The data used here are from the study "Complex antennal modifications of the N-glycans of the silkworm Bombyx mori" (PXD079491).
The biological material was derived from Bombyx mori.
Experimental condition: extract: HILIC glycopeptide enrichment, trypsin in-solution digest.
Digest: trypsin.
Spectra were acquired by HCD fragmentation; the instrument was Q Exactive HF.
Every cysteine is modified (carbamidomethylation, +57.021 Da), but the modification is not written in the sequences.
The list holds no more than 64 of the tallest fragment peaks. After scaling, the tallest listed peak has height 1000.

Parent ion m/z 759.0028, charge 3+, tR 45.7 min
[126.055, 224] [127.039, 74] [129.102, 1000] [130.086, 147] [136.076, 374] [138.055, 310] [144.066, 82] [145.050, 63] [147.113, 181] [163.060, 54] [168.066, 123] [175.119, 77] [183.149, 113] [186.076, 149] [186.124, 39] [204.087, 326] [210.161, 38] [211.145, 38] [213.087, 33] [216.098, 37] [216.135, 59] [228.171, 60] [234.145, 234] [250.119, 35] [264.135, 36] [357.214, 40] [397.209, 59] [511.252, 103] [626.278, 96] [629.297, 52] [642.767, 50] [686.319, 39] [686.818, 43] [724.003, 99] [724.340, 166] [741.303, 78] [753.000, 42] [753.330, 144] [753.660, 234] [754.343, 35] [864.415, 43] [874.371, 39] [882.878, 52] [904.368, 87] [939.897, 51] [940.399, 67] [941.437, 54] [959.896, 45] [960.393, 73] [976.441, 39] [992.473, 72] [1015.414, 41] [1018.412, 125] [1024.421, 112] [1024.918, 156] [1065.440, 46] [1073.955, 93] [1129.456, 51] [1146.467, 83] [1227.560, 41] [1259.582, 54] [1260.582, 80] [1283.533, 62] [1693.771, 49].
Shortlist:
1. KVETNYEQHQNYDDNYSK, 0.99
Elemental formula: C97H139N27O37
Calculated mass: 2273.9825 Da
Share of listed intensity explained: 65%
Cleavages seen: 14 of 17
Observed mass: 2273.987 Da
Order not fixed by the main ion series: T4-E7
Fragment ions:
129.102: y1-H2O
130.086: y1-NH3
136.076: Imm-Y
147.113: y1
210.161: b2-H2O
211.145: b2-NH3
216.098: internal TN
216.135: y2-H2O
228.171: b2
234.145: y2
357.214: b3
397.209: y3
511.252: y4
626.278: y5
629.297: b10^2
686.319: b11^2
686.818: b11^2+i
741.303: y6
753.000: precursor-H2O^3
753.330: precursor-NH3^3
753.660: precursor-NH3^3+i
864.415: b7
874.371: b14-NH3^2
882.878: b14^2
904.368: y7
939.897: b15^2
940.399: b15^2+i
959.896: y15^2
960.393: y15^2+i
992.473: b8
1015.414: y16-H2O^2
1018.412: y8
1024.421: y16^2
1024.918: y16^2+i
1065.440: y17-NH3^2
1073.955: y17^2
1129.456: y9-NH3
1146.467: y9
1283.533: y10